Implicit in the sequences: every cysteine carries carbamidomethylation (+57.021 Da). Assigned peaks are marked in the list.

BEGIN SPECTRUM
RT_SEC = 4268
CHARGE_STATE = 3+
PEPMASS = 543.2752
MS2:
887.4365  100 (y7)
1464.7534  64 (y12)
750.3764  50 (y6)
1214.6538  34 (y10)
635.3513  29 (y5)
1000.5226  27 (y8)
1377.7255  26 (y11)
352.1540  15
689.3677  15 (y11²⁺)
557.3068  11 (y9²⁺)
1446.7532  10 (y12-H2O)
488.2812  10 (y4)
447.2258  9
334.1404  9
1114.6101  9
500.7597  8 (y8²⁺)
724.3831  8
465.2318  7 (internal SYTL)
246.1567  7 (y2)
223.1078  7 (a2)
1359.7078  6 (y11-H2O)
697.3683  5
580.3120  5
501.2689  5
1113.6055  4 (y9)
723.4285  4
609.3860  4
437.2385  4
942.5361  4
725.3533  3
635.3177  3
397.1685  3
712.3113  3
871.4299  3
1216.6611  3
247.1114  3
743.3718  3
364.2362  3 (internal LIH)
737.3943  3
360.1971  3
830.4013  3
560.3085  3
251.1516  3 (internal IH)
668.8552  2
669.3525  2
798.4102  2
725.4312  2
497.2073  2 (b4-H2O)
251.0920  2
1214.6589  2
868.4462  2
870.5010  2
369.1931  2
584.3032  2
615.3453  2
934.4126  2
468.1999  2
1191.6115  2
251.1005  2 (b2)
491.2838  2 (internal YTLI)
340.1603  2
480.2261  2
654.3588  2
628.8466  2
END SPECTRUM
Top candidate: YSYTLIHDFLEAR
Estimated probability: 99%
Modifications: none
Formula: C76H110N18O22
Explained intensity: 73%
Bond coverage: 10 of 12
Neutral mass: 1626.804 Da

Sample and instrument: Origin (species): Adineta vaga. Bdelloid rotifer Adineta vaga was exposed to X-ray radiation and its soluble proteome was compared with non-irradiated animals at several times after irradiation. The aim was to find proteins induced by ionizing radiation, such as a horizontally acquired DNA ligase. Sample details: material: whole animal soluble protein extract. Enzyme: trypsin. The experiment used timsTOF Pro as its mass spectrometer.